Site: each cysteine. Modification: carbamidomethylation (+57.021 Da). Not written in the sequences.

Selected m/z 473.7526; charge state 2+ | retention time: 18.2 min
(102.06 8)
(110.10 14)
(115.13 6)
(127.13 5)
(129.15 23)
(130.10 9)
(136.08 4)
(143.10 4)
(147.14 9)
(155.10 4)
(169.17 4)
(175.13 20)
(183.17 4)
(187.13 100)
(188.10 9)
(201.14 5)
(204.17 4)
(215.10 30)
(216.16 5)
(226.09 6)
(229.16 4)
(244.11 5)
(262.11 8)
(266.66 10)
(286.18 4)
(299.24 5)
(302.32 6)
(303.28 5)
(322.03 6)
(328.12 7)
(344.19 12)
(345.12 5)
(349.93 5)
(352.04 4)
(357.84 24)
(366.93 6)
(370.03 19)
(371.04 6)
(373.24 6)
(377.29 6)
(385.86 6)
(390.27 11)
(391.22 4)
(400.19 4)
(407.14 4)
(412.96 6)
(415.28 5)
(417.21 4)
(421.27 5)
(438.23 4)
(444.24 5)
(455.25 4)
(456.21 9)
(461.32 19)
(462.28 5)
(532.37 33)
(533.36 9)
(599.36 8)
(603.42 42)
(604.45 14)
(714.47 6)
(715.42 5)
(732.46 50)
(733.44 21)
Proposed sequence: DVEAAASKR
Confidence in the match: 99%
Lower-ranked matches: n/a
Mods: none | Chemical formula: C38H67N13O15 | Theoretical neutral mass: 945.4880 Da | Error: +2.8 ppm | Share of listed intensity explained: 61% | Bond coverage: 7 of 8 | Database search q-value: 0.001 | Protein's organism: Trypanosoma brucei | Measured neutral mass: 945.491 Da | Order not fixed by the main ion series: D1-V2
Matched peaks: {"a2": 187.13, "y7": 732.46, "y6": 603.42, "y5": 532.37, "b2": 215.10, "y7-18(2+)": 357.84, "y7 iso1": 733.44, "y1": 175.13, "y4": 461.32, "y6 iso1": 604.45, "b3": 344.19, "y3": 390.27, "y5(2+)": 266.66, "y5 iso1": 533.36, "y7-18": 714.47, "y3-17": 373.24, "y4 iso1": 462.28, "b4": 415.28, "y2": 303.28, "y3 iso1": 391.22, "y2-17": 286.18}

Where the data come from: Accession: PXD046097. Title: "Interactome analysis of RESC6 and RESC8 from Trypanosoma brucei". organism=Trypanosoma brucei. Biotin labelling (100 µM, 20 min), mitochondrial isolation, streptavidin bead pulldown, SDS-aided on-bead precipitation and trypsin digestion; nano-LC on a 65 cm CSH C18 column, Orbitrap Fusion Lumos, DDA with HCD and ion trap MS2. Sample details: strain: procyclic form 29-13; material: mitochondrial extract; extract: streptavidin pulldown of biotinylated proteins; genotype: RESC8-TurboID, RESC14 RNAi. Digested with trypsin. Spectra were acquired by HCD fragmentation; the instrument was Orbitrap Fusion Lumos. Fragment masses are of low resolution, good to about 0.5 m/z.